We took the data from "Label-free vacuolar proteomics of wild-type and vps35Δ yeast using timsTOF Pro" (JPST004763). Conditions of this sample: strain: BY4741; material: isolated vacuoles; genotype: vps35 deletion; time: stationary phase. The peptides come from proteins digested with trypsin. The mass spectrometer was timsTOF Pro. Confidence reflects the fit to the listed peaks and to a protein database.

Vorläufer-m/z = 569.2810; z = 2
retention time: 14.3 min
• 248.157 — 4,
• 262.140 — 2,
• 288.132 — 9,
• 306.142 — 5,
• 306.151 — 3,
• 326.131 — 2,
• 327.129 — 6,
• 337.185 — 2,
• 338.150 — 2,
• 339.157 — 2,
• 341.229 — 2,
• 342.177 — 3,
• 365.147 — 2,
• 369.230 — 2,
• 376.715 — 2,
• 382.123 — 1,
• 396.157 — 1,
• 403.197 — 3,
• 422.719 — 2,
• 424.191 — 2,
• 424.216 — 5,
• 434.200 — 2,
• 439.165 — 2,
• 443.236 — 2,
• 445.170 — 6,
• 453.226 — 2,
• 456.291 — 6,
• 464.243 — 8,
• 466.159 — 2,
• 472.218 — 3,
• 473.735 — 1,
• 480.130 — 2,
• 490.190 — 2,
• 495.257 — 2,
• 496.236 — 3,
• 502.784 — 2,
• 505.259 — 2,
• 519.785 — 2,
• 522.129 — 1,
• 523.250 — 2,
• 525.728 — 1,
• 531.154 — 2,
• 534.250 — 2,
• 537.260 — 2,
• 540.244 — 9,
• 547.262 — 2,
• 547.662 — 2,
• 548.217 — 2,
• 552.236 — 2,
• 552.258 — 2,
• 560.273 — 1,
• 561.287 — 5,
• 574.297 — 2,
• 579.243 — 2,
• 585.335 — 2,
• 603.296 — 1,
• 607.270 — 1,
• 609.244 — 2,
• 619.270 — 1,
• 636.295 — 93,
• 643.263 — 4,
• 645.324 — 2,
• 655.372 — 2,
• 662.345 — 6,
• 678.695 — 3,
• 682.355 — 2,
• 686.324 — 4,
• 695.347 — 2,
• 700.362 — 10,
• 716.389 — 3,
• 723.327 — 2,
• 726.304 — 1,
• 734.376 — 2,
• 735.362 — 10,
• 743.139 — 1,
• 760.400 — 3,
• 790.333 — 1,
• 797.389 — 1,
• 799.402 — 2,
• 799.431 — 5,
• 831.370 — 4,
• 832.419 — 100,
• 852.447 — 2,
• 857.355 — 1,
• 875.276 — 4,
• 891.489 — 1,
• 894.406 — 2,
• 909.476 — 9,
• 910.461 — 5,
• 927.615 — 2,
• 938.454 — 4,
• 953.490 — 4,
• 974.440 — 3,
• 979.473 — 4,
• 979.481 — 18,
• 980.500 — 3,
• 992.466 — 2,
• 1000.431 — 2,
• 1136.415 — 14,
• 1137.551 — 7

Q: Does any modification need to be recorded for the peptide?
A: No, none to report.

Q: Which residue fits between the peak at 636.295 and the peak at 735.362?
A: The difference is 99.067, which corresponds to valine (V), residue mass 99.068.

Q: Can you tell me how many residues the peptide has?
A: 10 residues.

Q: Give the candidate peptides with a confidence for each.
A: GTFPVPDNYK
Estimated probability: 0.99
Other possibilities: n/a

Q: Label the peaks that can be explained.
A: b3-H2O 288.132 | b3 306.142 | PDN internal 327.129 | b4 403.197 | y3 424.216 | PDNY internal 490.190 | PVPDN internal 523.250 | parent-H2O^2+ 560.273 | y5-NH3 619.270 | y5 636.295 | y6 735.362 | y7 832.419 | y8 979.481 | parent 1137.551

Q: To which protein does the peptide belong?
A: Partitioning protein REP1 (REP1, P03871), residues 35 to 44.

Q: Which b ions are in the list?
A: b3 and b4.

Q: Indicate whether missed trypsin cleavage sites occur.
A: The peptide contains none.